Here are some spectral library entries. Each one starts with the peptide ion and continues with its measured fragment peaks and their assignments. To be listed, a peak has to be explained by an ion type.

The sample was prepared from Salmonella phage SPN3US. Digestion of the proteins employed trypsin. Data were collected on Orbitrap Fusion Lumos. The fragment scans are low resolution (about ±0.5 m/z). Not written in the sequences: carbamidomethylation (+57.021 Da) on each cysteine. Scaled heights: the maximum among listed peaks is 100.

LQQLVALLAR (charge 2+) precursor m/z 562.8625
  [175.19,18.4] <y1>
  [225.15,19.5] <b2-NH3>
  [228.21,17.6] <y2-H2O>
  [242.22,50.3] <b2>
  [341.21,15.0] <y3-H2O>
  [359.18,16.7] <y3>
  [370.27,27.0] <b3>
  [455.40,11.3] <a4 or y4-NH3>
  [472.36,16.0] <y4>
  [543.38,42.6] <y5>
  [642.41,44.8] <y6>
  [755.55,42.6] <y7>
  [883.58,100.0] <y8>
Conf.: firm

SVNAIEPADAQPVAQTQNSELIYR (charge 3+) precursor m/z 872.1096
  [158.13,12.9] <y1-NH3>
  [159.08,33.8] <a2>
  [169.11,42.7] <b2-H2O>
  [175.13,21.2] <y1>
  [187.10,27.1] <b2>
  [284.13,38.1] <b3-NH3>
  [301.12,56.7] <b3>
  [338.21,42.7] <y2>
  [344.23,12.8] <a4>
  [354.19,20.5] <b4-H2O>
  [355.20,31.9] <b4-NH3>
  [372.17,100.0] <b4>
  [451.20,20.3] <y3>
  [564.44,16.9] <y4>
  [614.32,15.2] <b6>
  [760.14,25.8] <y13^2>
  [780.47,36.2] <y6>
  [894.45,30.5] <y7>
  [895.49,14.8] <y7 13C>
  [1022.49,28.1] <y8>
  [1123.57,41.2] <y9>
  [1124.56,21.0] <y9 13C>
  [1251.58,19.2] <y10>
  [1322.65,20.4] <y11>
  [1518.69,14.8] <y13>
Conf.: firm

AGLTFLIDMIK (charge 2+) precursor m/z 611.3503
  [120.24,19.9] <imm F>
  [129.28,23.3] <b2 or y1-H2O>
  [147.22,23.0] <y1>
  [242.28,34.5] <b3>
  [325.27,23.8] <b4-H2O>
  [343.28,32.4] <b4>
  [391.29,25.7] <y3>
  [472.38,16.3] <b5-H2O>
  [506.32,37.6] <y4>
  [619.34,56.9] <y5>
  [620.30,16.6] <y5 13C>
  [732.39,80.3] <y6>
  [879.43,100.0] <y7>
  [980.42,83.5] <y8>
Conf.: firm